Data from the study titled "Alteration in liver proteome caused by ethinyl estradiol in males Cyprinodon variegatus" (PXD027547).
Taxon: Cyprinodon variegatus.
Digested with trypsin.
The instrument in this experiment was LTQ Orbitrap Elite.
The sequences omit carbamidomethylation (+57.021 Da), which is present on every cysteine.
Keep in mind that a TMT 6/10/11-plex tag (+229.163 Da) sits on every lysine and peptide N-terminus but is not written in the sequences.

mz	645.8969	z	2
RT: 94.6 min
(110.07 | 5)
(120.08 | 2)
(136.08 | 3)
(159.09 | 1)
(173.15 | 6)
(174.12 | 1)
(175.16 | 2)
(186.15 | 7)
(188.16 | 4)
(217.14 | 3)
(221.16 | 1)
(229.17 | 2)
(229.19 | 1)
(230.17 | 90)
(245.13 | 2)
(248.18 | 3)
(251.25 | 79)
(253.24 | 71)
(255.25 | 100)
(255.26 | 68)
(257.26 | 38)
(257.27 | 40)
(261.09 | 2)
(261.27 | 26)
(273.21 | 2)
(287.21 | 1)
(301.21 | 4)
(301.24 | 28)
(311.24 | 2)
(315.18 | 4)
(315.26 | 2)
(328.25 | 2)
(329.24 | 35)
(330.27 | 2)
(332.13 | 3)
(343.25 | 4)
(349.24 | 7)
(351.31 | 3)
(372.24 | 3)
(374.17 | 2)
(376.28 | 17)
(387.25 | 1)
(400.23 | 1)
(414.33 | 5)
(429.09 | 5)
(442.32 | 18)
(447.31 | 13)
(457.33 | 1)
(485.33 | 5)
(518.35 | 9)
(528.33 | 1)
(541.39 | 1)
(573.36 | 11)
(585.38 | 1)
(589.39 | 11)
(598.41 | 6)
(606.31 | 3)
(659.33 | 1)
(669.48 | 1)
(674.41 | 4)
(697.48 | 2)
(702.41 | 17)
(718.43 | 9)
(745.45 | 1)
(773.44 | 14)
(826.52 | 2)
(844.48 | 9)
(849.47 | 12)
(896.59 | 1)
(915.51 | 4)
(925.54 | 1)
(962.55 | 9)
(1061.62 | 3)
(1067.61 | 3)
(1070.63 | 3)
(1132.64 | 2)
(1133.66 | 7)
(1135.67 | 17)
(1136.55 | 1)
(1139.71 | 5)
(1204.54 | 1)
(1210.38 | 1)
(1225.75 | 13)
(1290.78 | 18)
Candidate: VIMEAAAK
Confidence: 99%
Modifications: only the fixed ones | Precursor error: +0.7 ppm | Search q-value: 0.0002 | Precursor neutral mass: 1289.779 Da | Residues whose order the peaks leave open: none
Fragment matches: 376.28 (y1+); 447.31 (y2+); 518.35 (y3+); 589.39 (y4+); 718.43 (y5+); 849.47 (y6+); 962.55 (y7+); 329.24 (b1+); 442.32 (b2+); 573.36 (b3+); 702.41 (b4+); 773.44 (b5+); 844.48 (b6+); 915.51 (b7+); 301.24 (a1+); 414.33 (a2+); 674.41 (a4+); 745.45 (a5+); 1290.78 (precursor+); 332.13 (internal MEA); 374.17 (internal IME); 230.17 (intact tag)